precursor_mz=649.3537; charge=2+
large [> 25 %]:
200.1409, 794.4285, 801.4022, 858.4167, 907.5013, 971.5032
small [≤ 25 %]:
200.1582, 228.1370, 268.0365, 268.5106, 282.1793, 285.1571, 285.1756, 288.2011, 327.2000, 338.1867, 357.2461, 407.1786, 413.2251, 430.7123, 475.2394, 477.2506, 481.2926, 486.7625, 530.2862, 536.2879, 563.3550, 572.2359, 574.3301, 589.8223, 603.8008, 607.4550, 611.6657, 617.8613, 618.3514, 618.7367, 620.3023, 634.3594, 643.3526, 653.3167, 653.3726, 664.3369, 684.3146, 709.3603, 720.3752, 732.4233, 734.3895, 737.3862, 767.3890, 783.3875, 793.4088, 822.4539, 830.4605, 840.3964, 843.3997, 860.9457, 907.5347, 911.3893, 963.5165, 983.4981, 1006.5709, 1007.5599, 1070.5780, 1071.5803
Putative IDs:
- NLVIGHTQM(ox)LR (secure, 99%)
Calculated mass: 1296.6972 Da
Mass error: -3.4 ppm
Bonds covered: 6 of 10
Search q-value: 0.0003
Order not fixed by the main ion series: N1-L2, T7-M9, L10-R11
Peak labels: 858.4167 [y7], 907.5013 [y8-CH4SO], 200.1409 [a2], 801.4022 [y6], 971.5032 [y8], 1006.5709 [y9-CH4SO], 288.2011 [y2], 327.2000 [b3], 228.1370 [b2], 477.2506 [y8-H2O++], 634.3594 [b6], 664.3369 [y5], 783.3875 [y6-H2O], 840.3964 [y7-H2O], 1070.5780 [y9]

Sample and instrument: Cleaved with trypsin.